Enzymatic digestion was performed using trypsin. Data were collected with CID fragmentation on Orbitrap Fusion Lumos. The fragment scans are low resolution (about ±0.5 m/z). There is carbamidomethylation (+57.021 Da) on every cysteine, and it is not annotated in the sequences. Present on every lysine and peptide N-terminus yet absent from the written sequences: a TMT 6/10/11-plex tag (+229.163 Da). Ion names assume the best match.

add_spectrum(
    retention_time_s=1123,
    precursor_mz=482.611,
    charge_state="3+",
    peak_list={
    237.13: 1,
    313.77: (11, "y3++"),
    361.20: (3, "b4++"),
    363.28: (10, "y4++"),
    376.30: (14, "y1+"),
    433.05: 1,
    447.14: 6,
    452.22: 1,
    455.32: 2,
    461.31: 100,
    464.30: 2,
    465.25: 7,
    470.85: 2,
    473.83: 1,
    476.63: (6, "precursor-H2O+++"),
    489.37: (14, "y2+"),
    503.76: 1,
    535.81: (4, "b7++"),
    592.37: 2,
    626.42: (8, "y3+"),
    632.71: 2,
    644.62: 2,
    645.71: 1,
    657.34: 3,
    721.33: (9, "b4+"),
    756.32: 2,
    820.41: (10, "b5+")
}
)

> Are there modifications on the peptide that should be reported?
Yes. What should be reported: oxidation on M2.

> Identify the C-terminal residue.
Lysine, i.e. K.

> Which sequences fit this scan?
SM[Oxidation]QEVHIK 99%

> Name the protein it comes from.
Zinc finger CCCH domain-containing protein 11A (ZC3H11A, O75152), residues 465 to 472.

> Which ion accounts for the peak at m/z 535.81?
m/z 535.81, ion b7++, the first 7 residues (SMQEVHI), charge 2+.